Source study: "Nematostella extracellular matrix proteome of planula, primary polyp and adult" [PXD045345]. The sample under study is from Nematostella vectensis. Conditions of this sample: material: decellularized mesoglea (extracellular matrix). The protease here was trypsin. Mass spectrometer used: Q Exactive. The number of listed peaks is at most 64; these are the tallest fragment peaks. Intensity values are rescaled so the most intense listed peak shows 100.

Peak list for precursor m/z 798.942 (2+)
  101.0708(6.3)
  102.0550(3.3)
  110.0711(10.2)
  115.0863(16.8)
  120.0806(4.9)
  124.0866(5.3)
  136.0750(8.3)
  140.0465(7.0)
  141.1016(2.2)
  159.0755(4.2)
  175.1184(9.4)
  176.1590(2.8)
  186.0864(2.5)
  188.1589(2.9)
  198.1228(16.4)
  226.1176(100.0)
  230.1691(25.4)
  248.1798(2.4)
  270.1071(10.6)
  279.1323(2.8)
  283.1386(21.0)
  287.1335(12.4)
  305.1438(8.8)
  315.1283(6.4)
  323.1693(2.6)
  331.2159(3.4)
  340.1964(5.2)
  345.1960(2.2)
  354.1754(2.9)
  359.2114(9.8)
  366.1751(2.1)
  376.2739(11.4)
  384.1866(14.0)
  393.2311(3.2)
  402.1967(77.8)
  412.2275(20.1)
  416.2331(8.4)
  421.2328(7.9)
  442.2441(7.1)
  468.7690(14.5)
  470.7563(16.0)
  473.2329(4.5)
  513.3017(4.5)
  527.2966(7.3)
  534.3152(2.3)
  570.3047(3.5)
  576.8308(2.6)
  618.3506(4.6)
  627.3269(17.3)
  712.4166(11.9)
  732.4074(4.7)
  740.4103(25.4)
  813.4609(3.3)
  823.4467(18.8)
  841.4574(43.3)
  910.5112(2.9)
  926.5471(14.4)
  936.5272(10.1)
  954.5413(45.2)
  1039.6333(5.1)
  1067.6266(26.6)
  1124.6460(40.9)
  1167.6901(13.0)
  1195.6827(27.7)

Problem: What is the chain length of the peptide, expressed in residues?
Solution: It contains 15 residues.

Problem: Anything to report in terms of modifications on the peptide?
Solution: Yes, as follows: a TMT 6/10/11-plex tag on the N-terminus.

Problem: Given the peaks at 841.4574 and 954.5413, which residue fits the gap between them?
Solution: They sit 113.0839 apart, and that matches leucine or isoleucine (L/I) (residue mass 113.0841).

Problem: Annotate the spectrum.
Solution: 305.14 = y3+ +QGT | 402.20 = y4+ +P | 473.23 = y5+ +A | 359.21 = b1+ +(+229.16)-E | 416.23 = b2+ +G | 570.30 = b4+ +PG | 627.33 = b5+ +G | 740.41 = b6+ +I | 841.46 = b7+ +T | 954.54 = b8+ +L | 1067.63 = b9+ +I | 1124.65 = b10+ +G | 1195.68 = b11+ +A | 102.06 = y1-H2O+ | 159.08 = y2-H2O+ | 287.13 = y3-H2O+ | 384.19 = y4-H2O+ | 823.45 = b7-H2O+ | 936.53 = b8-H2O+ | 331.22 = a1+ | 712.42 = a6+ | 813.46 = a7+ | 926.55 = a8+ | 1039.63 = a9+ | 1167.69 = a11+ | 186.09 = QG internal | 198.12 = PQ-CO internal | 226.12 = PQ internal | 283.14 = PQG internal | 354.18 = GAPQ internal | 101.07 = immonium Q | 230.17 = intact tag

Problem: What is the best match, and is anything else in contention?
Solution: (+229.16)-EGPGGITLIGAPQGT
ID confidence: 99%

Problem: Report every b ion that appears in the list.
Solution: b1, b2, b4, b5, b6, b7, b8, b9, b10 and b11.

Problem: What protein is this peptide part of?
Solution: Fibrillar collagen NC1 domain-containing protein (NEMVEDRAFT_v1g240903, A7RV65), residues 96 to 110.